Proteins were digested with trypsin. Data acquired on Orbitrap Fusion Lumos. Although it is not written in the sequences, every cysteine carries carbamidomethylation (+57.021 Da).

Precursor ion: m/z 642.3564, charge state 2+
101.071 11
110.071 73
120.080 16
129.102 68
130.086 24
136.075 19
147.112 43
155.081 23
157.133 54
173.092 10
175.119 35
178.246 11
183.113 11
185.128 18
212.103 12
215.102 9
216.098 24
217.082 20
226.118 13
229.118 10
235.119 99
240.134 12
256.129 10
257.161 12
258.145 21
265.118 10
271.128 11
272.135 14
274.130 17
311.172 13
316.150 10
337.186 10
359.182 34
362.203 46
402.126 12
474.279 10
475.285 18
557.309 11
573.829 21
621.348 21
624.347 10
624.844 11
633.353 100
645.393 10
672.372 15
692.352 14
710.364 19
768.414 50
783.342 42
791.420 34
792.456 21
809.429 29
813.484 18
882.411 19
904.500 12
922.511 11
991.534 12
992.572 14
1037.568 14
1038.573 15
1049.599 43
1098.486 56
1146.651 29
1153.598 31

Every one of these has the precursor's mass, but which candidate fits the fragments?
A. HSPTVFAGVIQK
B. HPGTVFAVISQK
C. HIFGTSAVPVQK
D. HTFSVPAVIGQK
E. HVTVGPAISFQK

(B)

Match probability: 99%
Explained peaks: precursor-H2O^2 = 633.353 | b2 = 235.119 | immonium H = 110.071 | y1-H2O = 129.102 | y3 = 362.203 | y10 = 1049.599 | y1 = 147.112 | b8-H2O = 791.420 | b8 = 809.429 | y11 = 1146.651 | y1-NH3 = 130.086 | internal-SQ = 216.098 | internal-PG = 155.081 | y11^2 = 573.829 | y7 = 792.456 | y2-NH3 = 258.145 | b7 = 710.364 | y4 = 475.285 | b3-H2O = 274.130 | immonium F = 120.080 | b7-H2O = 692.352 | y9 = 992.572 | y2-H2O = 257.161 | b9-H2O = 904.500 | b10-H2O = 991.534 | b9 = 922.511 | immonium Q = 101.071 | y6 = 645.393 | internal-PGT = 256.129
Likely interfering peptide: DGDNIFFGNKR, 2+, precursor 641.81. Ions: y1 = 175.119 | b4 = 402.126 | y4 = 474.279 | y5 = 621.348 | y6 = 768.414